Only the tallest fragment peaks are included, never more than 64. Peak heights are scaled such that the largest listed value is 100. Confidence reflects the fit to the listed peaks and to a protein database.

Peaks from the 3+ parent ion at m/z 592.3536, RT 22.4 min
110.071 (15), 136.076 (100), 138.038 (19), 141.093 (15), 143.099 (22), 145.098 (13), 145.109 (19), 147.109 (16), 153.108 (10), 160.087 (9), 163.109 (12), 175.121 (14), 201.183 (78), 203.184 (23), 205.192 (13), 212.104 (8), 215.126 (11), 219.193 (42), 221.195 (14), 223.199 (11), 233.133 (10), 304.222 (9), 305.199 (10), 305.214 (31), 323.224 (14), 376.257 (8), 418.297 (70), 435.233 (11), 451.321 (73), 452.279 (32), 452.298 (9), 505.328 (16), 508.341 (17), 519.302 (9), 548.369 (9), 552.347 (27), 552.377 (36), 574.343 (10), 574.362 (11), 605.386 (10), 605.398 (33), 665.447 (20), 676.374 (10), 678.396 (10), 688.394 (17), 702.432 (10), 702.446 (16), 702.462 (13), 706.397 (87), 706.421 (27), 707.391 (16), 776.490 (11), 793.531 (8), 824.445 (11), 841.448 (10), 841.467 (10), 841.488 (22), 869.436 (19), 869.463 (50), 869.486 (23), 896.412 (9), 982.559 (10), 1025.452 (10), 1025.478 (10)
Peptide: (+304.21)-LSSNYIQLTK(+304.21), probability 99%
Theoretical neutral mass: 1774.0450 Da; Error: -3.4 ppm; Intensity explained: 37%; Organism: Arachis hypogaea
Interpreted peaks:
110.071 15 ?
136.076 100 immonium Y
138.038 19 ?
141.093 15 ?
143.099 22 ?
145.098 13 ?
145.109 19 ?
147.109 16 ?
153.108 10 ?
160.087 9 ?
163.109 12 ?
175.121 14 ?
201.183 78 ?
203.184 23 ?
205.192 13 ?
212.104 8 ?
215.126 11 ?
219.193 42 ?
221.195 14 ?
223.199 11 ?
233.133 10 ?
304.222 9 ?
305.199 10 ?
305.214 31 whole tag
323.224 14 ?
376.257 8 ?
418.297 70 b1
435.233 11 ?
451.321 73 y1
452.279 32 ?
452.298 9 ?
505.328 16 b2
508.341 17 ?
519.302 9 ?
548.369 9 ?
552.347 27 ?
552.377 36 ?
574.343 10 b3-H2O
574.362 11 ?
605.386 10 ?
605.398 33 ?
665.447 20 y3
676.374 10 ?
678.396 10 ?
688.394 17 b4-H2O
702.432 10 ?
702.446 16 ?
702.462 13 ?
706.397 87 b4
706.421 27 ?
707.391 16 ?
776.490 11 y4-NH3
793.531 8 ?
824.445 11 ?
841.448 10 ?
841.467 10 a5
841.488 22 ?
869.436 19 ?
869.463 50 b5
869.486 23 ?
896.412 9 ?
982.559 10 b6
1025.452 10 ?
1025.478 10 ?

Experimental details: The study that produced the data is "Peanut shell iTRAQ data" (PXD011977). Sample origin: Arachis hypogaea. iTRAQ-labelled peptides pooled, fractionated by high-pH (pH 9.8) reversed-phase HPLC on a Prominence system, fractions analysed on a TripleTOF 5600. Enzyme: trypsin. MS used: TripleTOF 5600.